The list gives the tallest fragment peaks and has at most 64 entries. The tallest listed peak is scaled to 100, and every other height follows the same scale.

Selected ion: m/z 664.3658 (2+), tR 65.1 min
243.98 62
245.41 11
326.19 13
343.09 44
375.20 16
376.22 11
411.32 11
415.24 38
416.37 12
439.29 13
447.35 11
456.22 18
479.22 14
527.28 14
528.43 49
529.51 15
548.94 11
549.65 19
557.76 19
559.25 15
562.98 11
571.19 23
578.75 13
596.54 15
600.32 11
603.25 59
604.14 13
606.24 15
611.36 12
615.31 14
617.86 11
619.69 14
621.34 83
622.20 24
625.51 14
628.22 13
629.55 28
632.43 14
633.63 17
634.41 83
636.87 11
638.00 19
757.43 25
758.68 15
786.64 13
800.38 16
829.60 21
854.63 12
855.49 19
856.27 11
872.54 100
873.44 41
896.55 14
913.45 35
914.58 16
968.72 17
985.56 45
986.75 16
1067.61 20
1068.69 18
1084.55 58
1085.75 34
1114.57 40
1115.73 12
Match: VNEIDTQLK(+43.01)PK - 90%
Chemical formula: C57H98N16O20 | Theoretical neutral mass: 1326.7143 Da | Explained intensity: 50% | Backbone bonds with an ion: 7 of 10 | Precursor neutral mass: 1326.717 Da | Residues whose order the peaks leave open: V1-N2, T6-Q7, P10-K11
Peaks accounted for: 243.98 y2 | 415.24 y3 | 528.43 y4 | 757.43 y6 | 872.54 y7 | 985.56 y8 | 1114.57 y9 | 557.76 y9 2+ | 343.09 b3 | 456.22 b4 | 571.19 b5 | 800.38 b7 | 913.45 b8 | 1084.55 b9 | 326.19 b3-NH3 | 439.29 b4-NH3 | 1067.61 b9-NH3 | 416.37 y3 iso1 | 529.51 y4 iso1 | 873.44 y7 iso1 | 914.58 b8 iso1 | 986.75 y8 iso1 | 1085.75 b9 iso1 | 1115.73 y9 iso1

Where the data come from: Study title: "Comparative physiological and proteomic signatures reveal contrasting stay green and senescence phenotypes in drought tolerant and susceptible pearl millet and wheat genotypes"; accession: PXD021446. Species listed for the study: Triticum aestivum and [Pennisetum] glaucum subsp. monodii. The sample: extract: total protein, SDS-PAGE pre-fractionated, in-gel tryptic digest. The digest was prepared with trypsin. MS2 spectra: CID, acquired on LTQ Orbitrap Elite. Fragment m/z values are accurate only to about 0.5.